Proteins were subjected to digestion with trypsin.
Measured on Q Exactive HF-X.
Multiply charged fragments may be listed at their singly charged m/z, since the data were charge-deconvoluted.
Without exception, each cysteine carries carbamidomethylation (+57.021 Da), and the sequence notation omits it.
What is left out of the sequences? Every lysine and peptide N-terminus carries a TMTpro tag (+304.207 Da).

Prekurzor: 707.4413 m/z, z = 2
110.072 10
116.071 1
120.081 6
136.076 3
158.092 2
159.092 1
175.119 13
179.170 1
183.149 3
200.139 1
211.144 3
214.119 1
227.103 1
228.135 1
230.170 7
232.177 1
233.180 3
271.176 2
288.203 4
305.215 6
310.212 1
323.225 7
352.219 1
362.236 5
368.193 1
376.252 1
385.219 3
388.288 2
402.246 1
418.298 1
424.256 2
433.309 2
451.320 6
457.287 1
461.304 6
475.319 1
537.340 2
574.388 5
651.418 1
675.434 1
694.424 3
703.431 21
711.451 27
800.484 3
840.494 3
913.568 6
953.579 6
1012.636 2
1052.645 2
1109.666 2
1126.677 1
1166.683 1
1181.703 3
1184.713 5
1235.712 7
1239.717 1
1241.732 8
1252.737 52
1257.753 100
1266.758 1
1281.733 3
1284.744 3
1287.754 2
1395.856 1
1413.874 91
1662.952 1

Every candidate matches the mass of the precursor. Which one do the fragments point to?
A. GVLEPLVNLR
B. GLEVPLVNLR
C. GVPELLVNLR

A, GVLEPLVNLR. Matching the b and y ions to the spectrum gives 15 for A, 13 for B and 12 for C.

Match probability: 0.99
Annotation: 1413.87 p; 711.45 y6; 703.43 b4; 175.12 y1; 461.30 b2; 913.57 b6; 305.22 cleaved tag; 953.58 y8; 574.39 b3; 362.24 b1; 288.20 y2; 694.42 y6-NH3; 800.48 b5; 385.22 y3-NH3; 840.49 y7; 433.31 a2; 271.18 y2-NH3; 158.09 y1-NH3; 424.26 int PLVN; 1052.65 y9; 1012.64 b7; 537.34 int PLVNL; 1126.68 b8; 675.43 a4; 402.25 y3; 310.21 int PLV